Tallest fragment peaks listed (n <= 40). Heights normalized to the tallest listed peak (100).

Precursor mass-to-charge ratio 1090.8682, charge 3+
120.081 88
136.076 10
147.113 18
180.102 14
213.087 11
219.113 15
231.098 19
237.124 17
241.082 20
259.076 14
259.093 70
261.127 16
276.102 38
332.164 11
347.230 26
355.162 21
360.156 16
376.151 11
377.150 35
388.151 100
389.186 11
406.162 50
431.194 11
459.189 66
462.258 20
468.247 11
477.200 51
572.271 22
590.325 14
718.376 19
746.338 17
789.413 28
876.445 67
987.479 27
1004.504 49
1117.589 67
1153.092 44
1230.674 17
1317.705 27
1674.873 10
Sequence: EEFAIM(+15.99)QTPAGELYDK(+114.04)SIIQSAQQDSIK (prob. 0.99)
PTMs: oxidation on M6 and a diglycine remnant of ubiquitin on K16 | Elemental formula: C141H224N36O51S | Monoisotopic mass: 3269.5762 Da | Error: +2.0 ppm | Explained intensity: 90% | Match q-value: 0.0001 | Protein match: Stalled ribosome sensor GCN1 (GCN1, Q92616) | Protein positions: 761-788 | Taxon: Homo sapiens | Measured neutral mass: 3269.583 Da | Order not shown by the fragments: I5-T8, P9-Y14, D15-K16, S26-I27
Matched peaks:
F immonium	120.081
Y immonium	136.076
y1	147.113
int. FA	219.113
a2	231.098
b2-H2O	241.082
b2	259.093
int. IM(+15.99)	261.127
int. M(+15.99)Q	276.102
int. AIM(+15.99)	332.164
y3	347.230
int. PAGE	355.162
int. M(+15.99)QT	377.150
b3-H2O	388.151
int. IM(+15.99)Q	389.186
b3	406.162
b4-H2O	459.189
y4	462.258
int. PAGEL	468.247
b4	477.200
b5-H2O	572.271
y6	718.376
y7	789.413
y8	876.445
y9-NH3	987.479
y9	1004.504
y10	1117.589
y20++	1153.092
y11	1230.674
y12	1317.705
y14	1674.873

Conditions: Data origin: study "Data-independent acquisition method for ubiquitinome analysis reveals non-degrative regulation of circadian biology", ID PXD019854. This sample is of Homo sapiens origin. Experimental condition: strain: U2OS; material: cells; treatment: MG132 (proteasome inhibitor); dose: 10 µM; time: 4 h; medium: DMEM with 10% fetal bovine serum; extract: diGly (K-ε-GG) antibody enrichment; fraction: pool P2. Enzyme used for proteolysis: trypsin. Recorded with HCD fragmentation (instrument: Q Exactive).